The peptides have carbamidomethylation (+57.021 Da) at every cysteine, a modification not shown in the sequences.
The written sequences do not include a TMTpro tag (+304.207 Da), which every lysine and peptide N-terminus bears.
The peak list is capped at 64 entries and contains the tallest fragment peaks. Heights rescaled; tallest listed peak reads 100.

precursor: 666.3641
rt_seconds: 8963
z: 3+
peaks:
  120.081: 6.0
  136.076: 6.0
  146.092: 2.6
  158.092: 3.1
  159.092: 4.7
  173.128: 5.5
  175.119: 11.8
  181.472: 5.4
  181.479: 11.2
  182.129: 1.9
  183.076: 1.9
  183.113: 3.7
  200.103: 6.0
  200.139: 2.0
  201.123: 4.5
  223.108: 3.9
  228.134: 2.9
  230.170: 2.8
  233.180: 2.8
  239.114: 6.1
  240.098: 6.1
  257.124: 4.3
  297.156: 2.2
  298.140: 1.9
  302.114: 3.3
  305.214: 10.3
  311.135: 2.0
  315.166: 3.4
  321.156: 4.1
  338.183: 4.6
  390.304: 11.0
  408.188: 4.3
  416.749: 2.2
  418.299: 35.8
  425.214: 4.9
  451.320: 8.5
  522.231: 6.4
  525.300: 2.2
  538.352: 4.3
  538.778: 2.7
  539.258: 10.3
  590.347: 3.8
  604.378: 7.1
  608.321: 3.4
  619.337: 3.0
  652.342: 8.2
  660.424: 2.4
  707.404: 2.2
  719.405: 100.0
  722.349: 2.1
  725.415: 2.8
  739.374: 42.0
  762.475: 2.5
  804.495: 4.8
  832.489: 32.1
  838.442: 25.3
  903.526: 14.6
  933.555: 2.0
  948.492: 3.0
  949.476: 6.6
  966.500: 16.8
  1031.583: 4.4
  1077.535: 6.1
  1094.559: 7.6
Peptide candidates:
* IWDLAQQVSLNSYR, almost certain
Molecular formula: C84[13C]7H142N22[15N]2O26
Theoretical neutral mass: 1996.0703 Da
Bond coverage: 13 of 13
From protein: Methylosome protein WDR77 (Wdr77, Q99J09)
Residues: 151-164
Organism: Mus musculus
Identified fragments: 136.08: Y immonium; 158.09: y1-17; 159.09: W immonium; 173.13: internal SL-28; 175.12: y1; 183.11: internal SL-18; 200.10: internal AQ; 200.14: internal QV-28; 201.12: internal SL; 228.13: internal QV; 257.12: internal QQ; 297.16: internal QVS-18; 302.11: internal WD; 305.21: whole tag; 315.17: internal QVS; 321.16: y2-17; 338.18: y2; 390.30: a1; 408.19: y3-17; 418.30: b1; 425.21: y3; 522.23: y4-17; 538.78: y9-18^2; 539.26: y4; 604.38: b2; 652.34: y5; 719.41: b3; 722.35: y6-17; 739.37: y6; 804.50: a4; 832.49: b4; 838.44: y7; 903.53: b5; 948.49: y8-18; 949.48: y8-17; 966.50: y8; 1031.58: b6; 1077.54: y9-17; 1094.56: y9

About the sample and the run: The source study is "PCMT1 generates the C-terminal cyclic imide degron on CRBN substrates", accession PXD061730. Organisms in this study: Homo sapiens and Mus musculus. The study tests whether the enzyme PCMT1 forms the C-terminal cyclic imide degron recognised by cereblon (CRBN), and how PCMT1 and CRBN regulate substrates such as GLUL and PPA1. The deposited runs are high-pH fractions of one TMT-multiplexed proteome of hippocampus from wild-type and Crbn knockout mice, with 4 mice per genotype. The sample: run type: fraction series; material: hippocampus; tmt channels: wild type and Crbn knockout mice (4 each); fraction: 10. Proteolysis was carried out with trypsin. The instrument was Orbitrap Eclipse, and the fragmentation method was HCD.